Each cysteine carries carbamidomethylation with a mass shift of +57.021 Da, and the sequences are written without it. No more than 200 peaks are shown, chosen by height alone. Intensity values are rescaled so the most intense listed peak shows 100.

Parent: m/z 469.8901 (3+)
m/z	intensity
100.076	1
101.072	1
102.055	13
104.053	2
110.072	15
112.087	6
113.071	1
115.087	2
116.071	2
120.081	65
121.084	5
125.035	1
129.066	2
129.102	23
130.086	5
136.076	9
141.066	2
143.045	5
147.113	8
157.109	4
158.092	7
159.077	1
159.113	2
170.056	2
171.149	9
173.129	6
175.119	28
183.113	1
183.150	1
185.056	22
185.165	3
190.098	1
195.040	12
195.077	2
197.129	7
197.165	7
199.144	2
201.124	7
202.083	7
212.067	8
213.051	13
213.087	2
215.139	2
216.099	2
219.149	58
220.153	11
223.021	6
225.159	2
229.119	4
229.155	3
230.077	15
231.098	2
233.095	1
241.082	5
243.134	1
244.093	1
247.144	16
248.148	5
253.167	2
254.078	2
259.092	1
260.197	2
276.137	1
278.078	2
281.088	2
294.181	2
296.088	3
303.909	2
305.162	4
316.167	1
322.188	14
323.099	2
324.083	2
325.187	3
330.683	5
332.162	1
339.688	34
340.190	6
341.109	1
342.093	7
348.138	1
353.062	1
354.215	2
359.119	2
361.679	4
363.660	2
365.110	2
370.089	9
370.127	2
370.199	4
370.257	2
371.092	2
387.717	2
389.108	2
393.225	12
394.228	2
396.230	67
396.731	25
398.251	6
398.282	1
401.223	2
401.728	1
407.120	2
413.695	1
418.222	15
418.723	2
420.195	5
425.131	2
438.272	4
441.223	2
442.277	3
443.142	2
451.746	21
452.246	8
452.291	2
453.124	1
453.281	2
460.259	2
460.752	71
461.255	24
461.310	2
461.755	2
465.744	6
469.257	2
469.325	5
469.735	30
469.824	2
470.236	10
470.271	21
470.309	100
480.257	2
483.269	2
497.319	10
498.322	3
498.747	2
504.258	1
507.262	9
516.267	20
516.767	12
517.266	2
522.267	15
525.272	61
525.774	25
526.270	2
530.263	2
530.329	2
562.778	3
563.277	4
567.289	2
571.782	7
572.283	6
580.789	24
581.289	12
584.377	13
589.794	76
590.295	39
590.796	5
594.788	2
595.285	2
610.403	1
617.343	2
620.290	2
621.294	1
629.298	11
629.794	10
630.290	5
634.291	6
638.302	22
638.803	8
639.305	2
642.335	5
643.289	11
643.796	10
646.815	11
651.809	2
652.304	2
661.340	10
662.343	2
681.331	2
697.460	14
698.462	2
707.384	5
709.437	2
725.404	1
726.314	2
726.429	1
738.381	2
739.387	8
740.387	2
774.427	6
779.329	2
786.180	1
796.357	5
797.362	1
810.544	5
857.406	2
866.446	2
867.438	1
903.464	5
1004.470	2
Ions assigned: y1 175.119, y2 322.188, y3 393.225, y4 522.267, y5 2+ 339.688, y6 2+ 396.230, y7 2+ 460.752, y8 2+ 525.272, y9 2+ 589.794, y10 2+ 646.815, b2 230.077, b3 359.119, y1-H2O 157.109, y1-NH3 158.092, y2-NH3 305.162, y4-H2O 504.258, y5-NH3 661.340, y5-H2O 2+ 330.683, y6-NH3 774.427, y6-NH3 2+ 387.717, y7-NH3 903.464, y7-H2O 2+ 451.746, y8-H2O 2+ 516.267, y9-H2O 2+ 580.789, y10-NH3 2+ 638.302, b2-H2O 212.067, b2-NH3 213.051, b3-H2O 341.109, b3-NH3 342.093, a2 202.083, internal EI-CO 215.139, internal NE-CO 216.099, internal EE-CO 231.098, internal EE-H2O 241.082, internal EI 243.134, internal NE 244.093, internal EE 259.092, internal IREA 470.271, E immonium 102.055, R-NH3 immonium 112.087, F immonium 120.081, F immonium 13C 121.084, y5 2+ 13C 340.190, y3 13C 394.228, y6 2+ 13C 396.731, y7-H2O 2+ 13C 452.246, y7 2+ 13C 461.255, y7 2+ 13C2 461.755, y8-H2O 2+ 13C 516.767, y8-H2O 2+ 13C2 517.266, y8 2+ 13C 525.774, y9-H2O 2+ 13C 581.289, y9 2+ 13C 590.295, y9 2+ 13C2 590.796, y10-NH3 2+ 13C 638.803, y10-NH3 2+ 13C2 639.305, y5-NH3 13C 662.343
What it could be:
1) DNEEEIREAFR 99%
Modified residues: none
Chemical formula: C58H90N18O23
Calculated mass: 1406.6426 Da
Precursor error: +4.1 ppm
Share of listed intensity explained: 54%
Cleavages seen: 10 of 10
Precursor neutral mass: 1406.648 Da
Order not shown by the fragments: none

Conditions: Source organism: Homo sapiens. The technique used to fragment the peptides was HCD.